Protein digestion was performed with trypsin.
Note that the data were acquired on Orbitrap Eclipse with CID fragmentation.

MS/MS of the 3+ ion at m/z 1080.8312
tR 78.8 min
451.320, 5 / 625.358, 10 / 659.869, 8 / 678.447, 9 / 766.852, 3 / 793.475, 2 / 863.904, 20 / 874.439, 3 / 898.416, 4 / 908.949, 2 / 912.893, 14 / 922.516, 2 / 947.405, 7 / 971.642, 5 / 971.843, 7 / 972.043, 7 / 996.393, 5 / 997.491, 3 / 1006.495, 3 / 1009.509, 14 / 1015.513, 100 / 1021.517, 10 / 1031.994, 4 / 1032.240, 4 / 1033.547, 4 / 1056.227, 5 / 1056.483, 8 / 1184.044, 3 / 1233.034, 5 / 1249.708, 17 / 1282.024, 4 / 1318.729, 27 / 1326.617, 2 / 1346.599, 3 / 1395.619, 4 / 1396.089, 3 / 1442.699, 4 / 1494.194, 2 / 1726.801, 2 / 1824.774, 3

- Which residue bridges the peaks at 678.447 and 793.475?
  Taking the difference yields 115.028, in agreement with aspartate (D), residue mass 115.027.

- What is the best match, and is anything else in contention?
  [TMTpro]-SYK[TMTpro]FDS[Phospho]PPHS[Phospho]C[Carbamidomethyl]DEEDNIK[TMTpro]
Match probability: 0.99

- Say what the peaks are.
  - y(1), 451.320
- b(5)++, 625.358
- b(6)-H3PO4++, 659.869
- y(3), 678.447
- y(10)-H3PO4++, 766.852
- y(4), 793.475
- y(12)-H3PO4++, 863.904
- b(9)++, 874.439
- b(10)-H3PO4++, 908.949
- y(12)++, 912.893
- y(5), 922.516
- y(13)-H3PO4++, 947.405
- y(13)++, 996.393
- y(6)-H2O, 1033.547
- b(15)-H3PO4++, 1233.034
- b(5), 1249.708
- b(15)++, 1282.024
- b(6)-H3PO4, 1318.729
- y(8), 1326.617
- b(17)-H3PO4++, 1346.599
- y(12)-H3PO4, 1726.801
- y(12), 1824.774

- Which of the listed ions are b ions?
  b5, b9 and b15.

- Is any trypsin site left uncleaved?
  No cut occurred after K3, so the count is 1.

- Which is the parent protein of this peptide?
  RNA-binding protein, putative (PF3D7_0716000, Q8IBU0), residues 482 to 499.